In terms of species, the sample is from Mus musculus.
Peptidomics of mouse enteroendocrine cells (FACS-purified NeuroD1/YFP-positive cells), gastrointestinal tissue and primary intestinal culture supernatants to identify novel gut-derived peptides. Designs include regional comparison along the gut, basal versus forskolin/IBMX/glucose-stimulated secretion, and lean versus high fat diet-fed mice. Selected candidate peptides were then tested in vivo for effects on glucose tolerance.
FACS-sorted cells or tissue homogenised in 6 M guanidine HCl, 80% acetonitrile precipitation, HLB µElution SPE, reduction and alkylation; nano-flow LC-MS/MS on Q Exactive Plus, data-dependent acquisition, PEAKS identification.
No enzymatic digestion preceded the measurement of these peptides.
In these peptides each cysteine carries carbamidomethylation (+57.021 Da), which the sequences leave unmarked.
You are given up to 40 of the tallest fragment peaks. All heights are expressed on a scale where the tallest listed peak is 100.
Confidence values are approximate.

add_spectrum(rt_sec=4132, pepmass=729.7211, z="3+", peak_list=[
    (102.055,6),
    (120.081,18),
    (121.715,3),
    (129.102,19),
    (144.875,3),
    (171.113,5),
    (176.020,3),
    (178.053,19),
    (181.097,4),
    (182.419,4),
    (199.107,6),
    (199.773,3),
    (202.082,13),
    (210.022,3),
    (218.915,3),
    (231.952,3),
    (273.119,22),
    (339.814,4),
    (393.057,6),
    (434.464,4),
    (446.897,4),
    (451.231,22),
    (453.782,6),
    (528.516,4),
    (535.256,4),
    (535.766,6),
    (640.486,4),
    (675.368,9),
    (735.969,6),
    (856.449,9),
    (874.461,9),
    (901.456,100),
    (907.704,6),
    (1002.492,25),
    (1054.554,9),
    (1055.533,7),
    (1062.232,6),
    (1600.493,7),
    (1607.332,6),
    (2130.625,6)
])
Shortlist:
  SNALSKSSVPTITPECRQVL, 90%
Chemical formula: C92H159N27O32S
Calculated monoisotopic mass: 2186.1365 Da
Precursor mass error: +2.3 ppm
Share of listed intensity explained: 52%
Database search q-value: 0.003
Protein: Secretogranin-1 (Chgb, P16014)
Observed mass: 2186.141 Da
Order not fixed by the main ion series: S1-N2, L4-V9, P10-T13, P14-L20
Assignments: imm(E) (102.055) | int PT-CO (171.113) | int PT-H2O (181.097) | int PT (199.107) | b2+ (202.082) | b3+ (273.119) | y7++ (451.231) | b9-H2O+ (856.449) | b9+ (874.461) | y7+ (901.456) | b11-H2O+ (1054.554) | b11-NH3+ (1055.533)